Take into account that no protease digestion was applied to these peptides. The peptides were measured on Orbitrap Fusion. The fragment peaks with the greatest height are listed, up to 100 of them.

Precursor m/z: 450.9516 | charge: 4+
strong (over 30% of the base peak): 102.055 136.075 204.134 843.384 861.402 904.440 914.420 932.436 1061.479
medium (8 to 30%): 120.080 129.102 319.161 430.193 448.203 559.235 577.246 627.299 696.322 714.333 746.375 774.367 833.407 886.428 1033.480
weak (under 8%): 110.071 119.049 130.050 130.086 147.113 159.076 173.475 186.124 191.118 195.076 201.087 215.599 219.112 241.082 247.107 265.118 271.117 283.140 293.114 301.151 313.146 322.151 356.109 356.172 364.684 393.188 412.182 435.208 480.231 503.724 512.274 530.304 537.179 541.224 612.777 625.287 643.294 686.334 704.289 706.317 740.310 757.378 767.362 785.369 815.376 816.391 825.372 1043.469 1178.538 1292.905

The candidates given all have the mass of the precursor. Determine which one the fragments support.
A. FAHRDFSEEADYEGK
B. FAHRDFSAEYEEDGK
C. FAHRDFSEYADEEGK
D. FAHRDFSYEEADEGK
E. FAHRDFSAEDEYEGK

Option B.

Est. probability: 99%
Peaks accounted for:
ion	m/z
imm E	102.055
imm H	110.071
imm F	120.080
y1-18	129.102
y1-17	130.086
imm Y	136.075
y1	147.113
int. SA	159.076
y2-18	186.124
a2	191.118
int. AE	201.087
y2	204.134
y4-18^2	215.599
b2	219.112
int. EY-28	265.118
int. EY	293.114
y3-18	301.151
y3	319.161
b3	356.172
y4-18	430.193
y4	448.203
int. AHRD	480.231
b4	512.274
int. YEED	537.179
y5-18	559.235
y5	577.246
b10^2	612.777
b5	627.299
y6	740.310
a6	746.375
b6	774.367
a7	833.407
b7-18	843.384
b7	861.402
a8	904.440
b8-18	914.420
b8	932.436
a9	1033.480
b9-18	1043.469
b9	1061.479